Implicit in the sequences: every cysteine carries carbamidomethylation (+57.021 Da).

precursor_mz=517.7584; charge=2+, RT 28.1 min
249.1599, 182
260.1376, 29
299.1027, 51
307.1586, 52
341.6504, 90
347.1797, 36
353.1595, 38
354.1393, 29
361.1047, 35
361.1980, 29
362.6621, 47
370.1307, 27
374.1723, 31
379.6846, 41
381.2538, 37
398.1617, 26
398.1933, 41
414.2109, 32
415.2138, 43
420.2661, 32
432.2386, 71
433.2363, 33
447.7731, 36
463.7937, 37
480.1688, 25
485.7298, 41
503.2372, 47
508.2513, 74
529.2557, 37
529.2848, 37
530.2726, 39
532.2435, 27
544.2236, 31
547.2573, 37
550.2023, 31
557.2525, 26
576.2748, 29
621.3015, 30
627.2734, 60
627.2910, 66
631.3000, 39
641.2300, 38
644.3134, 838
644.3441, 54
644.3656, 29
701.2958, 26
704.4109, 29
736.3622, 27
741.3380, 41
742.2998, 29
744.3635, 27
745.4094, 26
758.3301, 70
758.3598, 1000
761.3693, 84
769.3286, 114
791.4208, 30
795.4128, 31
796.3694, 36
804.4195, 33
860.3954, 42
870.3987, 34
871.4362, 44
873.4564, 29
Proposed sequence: YINPDAWR
Probability correct: 99%
Mods: none
Calculated monoisotopic mass: 1033.4981 Da
Error: +4.0 ppm
Intensity explained: 56%
Cleavages seen: 7 of 7
Species: Brucella abortus
Ion assignments: 249.1599 a2 | 361.1980 y2 | 374.1723 b3-NH3 | 379.6846 y6(2+) | 415.2138 y3-NH3 | 432.2386 y3 | 529.2557 y4-H2O | 547.2573 y4 | 627.2910 y5-NH3 | 644.3134 y5 | 741.3380 y6-NH3 | 758.3598 y6 | 860.3954 b7 | 871.4362 y7

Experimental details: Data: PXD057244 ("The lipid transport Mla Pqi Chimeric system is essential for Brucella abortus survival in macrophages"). Species sampled: Brucella abortus. Sample conditions: material: cell lysate; extract: Strep-tag affinity pull-down of MpcA (MagStrep XT beads). Protein digestion was performed with trypsin. The instrument was timsTOF Pro.